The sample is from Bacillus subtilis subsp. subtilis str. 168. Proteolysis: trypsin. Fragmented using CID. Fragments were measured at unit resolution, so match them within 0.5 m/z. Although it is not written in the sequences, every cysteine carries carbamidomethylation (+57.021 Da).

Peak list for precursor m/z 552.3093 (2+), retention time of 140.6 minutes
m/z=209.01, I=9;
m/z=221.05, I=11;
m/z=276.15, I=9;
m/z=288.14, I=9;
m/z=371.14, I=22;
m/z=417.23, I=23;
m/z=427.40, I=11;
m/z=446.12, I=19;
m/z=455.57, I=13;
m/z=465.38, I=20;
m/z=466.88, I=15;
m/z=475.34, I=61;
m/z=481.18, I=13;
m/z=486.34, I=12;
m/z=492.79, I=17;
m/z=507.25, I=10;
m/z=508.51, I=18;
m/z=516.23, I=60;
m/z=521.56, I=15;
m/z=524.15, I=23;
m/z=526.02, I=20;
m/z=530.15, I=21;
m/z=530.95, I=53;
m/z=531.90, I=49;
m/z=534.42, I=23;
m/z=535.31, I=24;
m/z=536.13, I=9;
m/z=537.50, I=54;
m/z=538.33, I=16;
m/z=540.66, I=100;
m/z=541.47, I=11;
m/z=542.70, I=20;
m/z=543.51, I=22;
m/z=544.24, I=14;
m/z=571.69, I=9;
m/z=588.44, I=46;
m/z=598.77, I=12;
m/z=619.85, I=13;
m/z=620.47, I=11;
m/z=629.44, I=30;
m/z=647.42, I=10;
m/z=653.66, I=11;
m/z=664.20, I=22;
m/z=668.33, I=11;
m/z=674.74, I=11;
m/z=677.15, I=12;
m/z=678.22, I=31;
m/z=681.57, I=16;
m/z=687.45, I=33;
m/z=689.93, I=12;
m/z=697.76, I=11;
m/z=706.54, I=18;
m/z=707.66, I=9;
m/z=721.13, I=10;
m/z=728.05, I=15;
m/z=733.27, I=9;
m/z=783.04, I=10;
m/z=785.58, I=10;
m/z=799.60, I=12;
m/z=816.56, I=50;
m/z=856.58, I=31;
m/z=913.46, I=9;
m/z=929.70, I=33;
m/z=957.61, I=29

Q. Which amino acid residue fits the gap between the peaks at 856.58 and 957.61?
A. Between the peaks lies a gap of 101.03, matching threonine (T), for which the residue mass is 101.05.

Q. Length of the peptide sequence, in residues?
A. Its length is 9 residues.

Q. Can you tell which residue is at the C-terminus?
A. Lysine, i.e. K.

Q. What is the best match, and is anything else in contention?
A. (+43.01)-MIEVLNLTK (0.90)

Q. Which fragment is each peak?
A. 475.34 = y4; 516.23 = b4; 816.56 = y7; 588.44 = y5; 929.70 = y8; 687.45 = y6; 856.58 = b7; 629.44 = b5; 957.61 = b8; 417.23 = b3; 543.51 = parent-H2O++; 465.38 = y8++; 288.14 = b2